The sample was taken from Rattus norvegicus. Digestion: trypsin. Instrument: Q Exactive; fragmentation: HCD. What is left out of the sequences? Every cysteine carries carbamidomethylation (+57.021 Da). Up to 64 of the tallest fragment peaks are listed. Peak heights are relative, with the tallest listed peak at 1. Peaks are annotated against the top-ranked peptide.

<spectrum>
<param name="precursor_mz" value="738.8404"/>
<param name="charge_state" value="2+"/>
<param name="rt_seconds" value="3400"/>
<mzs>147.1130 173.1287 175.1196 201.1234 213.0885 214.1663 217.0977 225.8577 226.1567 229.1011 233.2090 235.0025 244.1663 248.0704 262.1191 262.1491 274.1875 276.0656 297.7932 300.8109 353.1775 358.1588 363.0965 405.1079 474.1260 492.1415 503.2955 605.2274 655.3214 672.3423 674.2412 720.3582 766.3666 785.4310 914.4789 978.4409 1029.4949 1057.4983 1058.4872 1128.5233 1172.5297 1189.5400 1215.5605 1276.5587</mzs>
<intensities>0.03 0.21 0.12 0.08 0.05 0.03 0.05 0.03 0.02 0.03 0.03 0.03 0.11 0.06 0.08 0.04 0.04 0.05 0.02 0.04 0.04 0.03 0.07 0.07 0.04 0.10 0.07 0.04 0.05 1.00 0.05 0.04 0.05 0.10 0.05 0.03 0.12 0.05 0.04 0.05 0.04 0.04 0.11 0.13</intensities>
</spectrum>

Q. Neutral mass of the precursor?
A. Take the m/z, subtract 1.00728, multiply what remains by 2, and you get 1475.666 Da.

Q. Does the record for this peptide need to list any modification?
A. Modifications to report: none.

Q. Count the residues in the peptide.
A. Its length is 13 residues.

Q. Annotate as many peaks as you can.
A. {"175.12": "y1", "262.15": "y2", "672.34": "y6", "785.43": "y7", "914.48": "y8", "1029.49": "y9", "1189.54": "y10", "1276.56": "y11", "201.12": "b2", "655.32": "y6-NH3", "674.24": "b6-H2O", "173.13": "a2", "248.07": "internal SC", "276.07": "internal CD", "358.16": "internal DEI", "363.10": "internal SCD", "405.11": "internal CDE", "492.14": "internal SCDE"}

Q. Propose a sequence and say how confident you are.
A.
1. SISCDEIPGQQSR: 99%

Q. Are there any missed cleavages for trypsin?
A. Zero missed sites.

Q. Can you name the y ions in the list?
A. y1, y2, y6, y7, y8, y9, y10 and y11.